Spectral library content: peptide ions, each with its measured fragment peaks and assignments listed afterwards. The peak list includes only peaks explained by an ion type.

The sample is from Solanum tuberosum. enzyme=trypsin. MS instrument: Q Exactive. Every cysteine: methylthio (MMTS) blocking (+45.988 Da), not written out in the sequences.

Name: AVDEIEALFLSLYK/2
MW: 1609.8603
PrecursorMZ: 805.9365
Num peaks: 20
102.06 13 immonium E
120.08 35 immonium F
136.08 28 immonium Y
143.12 100 a2
147.11 23 y1
171.11 53 b2
245.08 69 int. DE
286.14 46 b3
314.17 18 int. IEA
358.16 22 int. DEI
387.19 12 a4
415.18 31 b4
423.26 14 y3
510.29 31 y4
623.38 15 y5
770.45 22 y6
883.53 15 y7
954.57 17 y8
1083.61 31 y9
1196.69 10 y10
Assignment confidence: 99%

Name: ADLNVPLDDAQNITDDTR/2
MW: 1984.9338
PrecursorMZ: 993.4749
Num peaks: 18
175.12 15 y1
214.12 22 int. NV
228.13 64 int. LN
276.17 89 y2
300.16 34 b3
343.16 33 int. DLN
391.19 25 y3
396.18 13 b4-H2O
414.20 69 b4
485.27 21 a5
496.24 18 b5-NH3
513.27 54 b5
607.27 29 y5
737.34 21 y13(2+)
834.40 17 y7
1033.49 24 y9
1148.52 16 y10
1473.68 100 y13
Assignment confidence: 99%

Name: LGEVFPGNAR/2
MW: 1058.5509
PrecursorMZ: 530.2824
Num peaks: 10
102.06 65 immonium E
120.08 34 immonium F
171.11 40 b2
286.14 18 int. GEV
300.16 38 b3
497.25 12 y5-NH3
514.27 100 y5
661.34 57 y6
760.41 25 y7
946.47 21 y9
Assignment confidence: 99%

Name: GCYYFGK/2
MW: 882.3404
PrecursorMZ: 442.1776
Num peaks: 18
120.08 13 immonium F
129.10 21 y1-H2O
130.09 10 y1-NH3
136.08 100 immonium Y
147.11 18 y1
179.03 31 a2
186.12 10 y2-H2O
187.11 2 y2-NH3
204.13 48 y2
207.03 6 b2
283.14 8 int. YF-CO
299.14 24 int. YY-CO
311.14 3 int. YF
327.13 13 int. YY
351.20 49 y3
368.16 2 int. YFG
514.27 24 y4
677.33 14 y5
Assignment confidence: 99%

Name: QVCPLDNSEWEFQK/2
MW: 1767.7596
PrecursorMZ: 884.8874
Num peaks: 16
120.08 53 immonium F
147.11 36 y1
159.09 25 immonium W
200.14 100 a2
210.12 30 b2-H2O
228.14 54 b2
257.16 14 y2-H2O
258.14 21 y2-NH3
275.17 14 y2
326.17 29 int. PLD
359.12 20 b3-H2O
422.24 27 y3
551.28 17 y4
737.36 18 y5
1182.50 16 y9
1392.64 15 y11
Assignment confidence: 99%